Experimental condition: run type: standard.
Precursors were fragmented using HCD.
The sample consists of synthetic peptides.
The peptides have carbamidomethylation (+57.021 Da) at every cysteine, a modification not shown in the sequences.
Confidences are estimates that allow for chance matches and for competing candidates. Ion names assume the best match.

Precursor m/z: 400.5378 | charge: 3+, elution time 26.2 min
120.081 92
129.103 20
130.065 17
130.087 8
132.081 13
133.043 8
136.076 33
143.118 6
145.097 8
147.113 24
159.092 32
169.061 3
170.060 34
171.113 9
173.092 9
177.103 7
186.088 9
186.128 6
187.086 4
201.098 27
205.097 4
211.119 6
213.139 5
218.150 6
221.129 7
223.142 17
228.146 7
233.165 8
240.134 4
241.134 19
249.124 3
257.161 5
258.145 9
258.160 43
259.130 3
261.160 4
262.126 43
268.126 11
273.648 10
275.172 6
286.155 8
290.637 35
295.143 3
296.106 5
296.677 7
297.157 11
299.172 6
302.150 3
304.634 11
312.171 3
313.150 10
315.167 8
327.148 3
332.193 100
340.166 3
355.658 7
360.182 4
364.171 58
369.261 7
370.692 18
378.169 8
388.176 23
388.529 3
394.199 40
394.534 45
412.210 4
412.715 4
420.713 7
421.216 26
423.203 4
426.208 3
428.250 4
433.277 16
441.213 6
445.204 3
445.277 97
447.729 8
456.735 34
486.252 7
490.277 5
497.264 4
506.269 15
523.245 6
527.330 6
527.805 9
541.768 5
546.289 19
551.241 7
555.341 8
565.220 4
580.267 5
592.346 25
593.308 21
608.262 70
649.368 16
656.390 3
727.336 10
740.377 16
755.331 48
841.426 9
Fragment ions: 147.11 -> y1; 275.17 -> y2; 332.19 -> y3; 445.28 -> y4; 223.14 -> y4^2; 592.35 -> y5; 296.68 -> y5^2; 649.37 -> y6; 228.15 -> b2; 388.18 -> b3; 551.24 -> b4; 608.26 -> b5; 304.63 -> b5^2; 755.33 -> b6; 378.17 -> b6^2; 129.10 -> y1-H2O; 130.09 -> y1-NH3; 257.16 -> y2-H2O; 258.15 -> y2-NH3; 315.17 -> y3-NH3; 428.25 -> y4-NH3; 211.12 -> b2-NH3; 360.18 -> a3; 523.25 -> a4; 580.27 -> a5; 727.34 -> a6; 394.53 -> precursor-H2O^3; 143.12 -> int LG-CO; 171.11 -> int LG; 177.10 -> int GF-CO; 186.09 -> int GQ; 205.10 -> int GF; 233.17 -> int FL-CO; 261.16 -> int FL; 299.17 -> int LGQ; 120.08 -> imm F; 133.04 -> imm C(cam); 136.08 -> imm Y
ID: ARCYGFLGQK
Conf.: confident, 99%
Alternative assignments: -
Molecular formula: C53H82N16O14S
Calculated monoisotopic mass: 1198.5917 Da
Explained intensity: 50%
Bond coverage: 8 of 9
Apparently also in the isolation window: WVATFCSKAK [z=3] - 218.15 -> y2; 286.16 -> b2; 433.28 -> y4; 593.31 -> y5; 740.38 -> y6; 841.43 -> y7